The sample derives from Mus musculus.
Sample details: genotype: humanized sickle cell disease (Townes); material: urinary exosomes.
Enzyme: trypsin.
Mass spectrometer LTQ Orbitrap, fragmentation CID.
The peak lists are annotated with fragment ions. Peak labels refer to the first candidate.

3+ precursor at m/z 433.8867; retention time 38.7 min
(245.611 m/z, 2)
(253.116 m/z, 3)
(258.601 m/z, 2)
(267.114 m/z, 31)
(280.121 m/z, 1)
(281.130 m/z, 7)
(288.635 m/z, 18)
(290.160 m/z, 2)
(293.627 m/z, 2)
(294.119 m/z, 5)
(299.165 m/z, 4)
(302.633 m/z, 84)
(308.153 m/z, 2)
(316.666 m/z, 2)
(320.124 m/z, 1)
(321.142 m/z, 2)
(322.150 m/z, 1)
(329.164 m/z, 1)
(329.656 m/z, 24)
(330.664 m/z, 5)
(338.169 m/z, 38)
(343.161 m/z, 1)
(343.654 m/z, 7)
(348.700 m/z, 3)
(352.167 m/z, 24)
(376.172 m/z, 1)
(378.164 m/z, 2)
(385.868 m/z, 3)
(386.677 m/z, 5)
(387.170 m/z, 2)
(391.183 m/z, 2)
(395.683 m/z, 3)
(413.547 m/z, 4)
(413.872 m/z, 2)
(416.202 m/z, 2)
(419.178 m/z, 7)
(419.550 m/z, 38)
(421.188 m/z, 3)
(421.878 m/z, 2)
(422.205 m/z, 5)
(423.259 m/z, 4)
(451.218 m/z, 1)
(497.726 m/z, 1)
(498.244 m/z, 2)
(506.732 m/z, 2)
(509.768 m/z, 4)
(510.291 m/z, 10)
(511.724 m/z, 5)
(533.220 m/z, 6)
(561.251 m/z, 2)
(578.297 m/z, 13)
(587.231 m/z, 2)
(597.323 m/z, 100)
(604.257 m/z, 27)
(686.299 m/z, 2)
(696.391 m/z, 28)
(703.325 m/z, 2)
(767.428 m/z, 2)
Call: unidentified
Precursor neutral mass: 1298.638 Da